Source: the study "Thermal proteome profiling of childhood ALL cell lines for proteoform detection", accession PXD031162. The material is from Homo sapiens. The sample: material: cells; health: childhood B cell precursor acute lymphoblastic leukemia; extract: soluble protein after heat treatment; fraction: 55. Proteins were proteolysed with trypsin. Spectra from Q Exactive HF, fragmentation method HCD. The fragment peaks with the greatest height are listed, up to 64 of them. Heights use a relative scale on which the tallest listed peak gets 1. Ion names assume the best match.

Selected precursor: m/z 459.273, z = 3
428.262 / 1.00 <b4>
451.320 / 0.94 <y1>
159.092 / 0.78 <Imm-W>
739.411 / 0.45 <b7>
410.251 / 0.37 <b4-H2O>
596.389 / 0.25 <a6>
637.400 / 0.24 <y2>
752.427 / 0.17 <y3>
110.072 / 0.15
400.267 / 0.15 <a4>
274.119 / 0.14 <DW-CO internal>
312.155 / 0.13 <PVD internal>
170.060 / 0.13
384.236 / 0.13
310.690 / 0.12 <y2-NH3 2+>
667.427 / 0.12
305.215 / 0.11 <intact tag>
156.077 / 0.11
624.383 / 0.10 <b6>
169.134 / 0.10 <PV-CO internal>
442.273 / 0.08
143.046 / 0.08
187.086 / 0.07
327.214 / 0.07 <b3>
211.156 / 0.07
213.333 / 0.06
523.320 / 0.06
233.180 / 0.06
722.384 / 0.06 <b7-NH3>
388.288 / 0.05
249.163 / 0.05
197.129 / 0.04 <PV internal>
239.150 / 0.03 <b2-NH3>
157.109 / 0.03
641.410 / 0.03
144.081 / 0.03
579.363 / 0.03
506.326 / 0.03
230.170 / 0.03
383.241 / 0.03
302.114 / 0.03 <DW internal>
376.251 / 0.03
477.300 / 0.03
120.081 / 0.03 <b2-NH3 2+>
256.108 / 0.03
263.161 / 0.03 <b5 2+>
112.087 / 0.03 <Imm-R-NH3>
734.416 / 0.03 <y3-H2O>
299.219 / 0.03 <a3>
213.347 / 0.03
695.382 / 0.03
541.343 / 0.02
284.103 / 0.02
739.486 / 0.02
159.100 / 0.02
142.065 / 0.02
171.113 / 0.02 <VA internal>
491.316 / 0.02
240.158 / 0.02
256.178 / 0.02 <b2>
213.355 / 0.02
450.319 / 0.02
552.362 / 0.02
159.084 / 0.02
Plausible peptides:
1. RVATPVDWK(+304.21) [high]
PTMs: a TMTpro tag on K9
Matched intensity: 75%
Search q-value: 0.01
Source protein: Peroxiredoxin-6 (PRDX6, P30041)
Position in protein: 174-182
Taxon: Homo sapiens
Neutral mass: 1374.797 Da
Residues the ladder does not order: R1-V2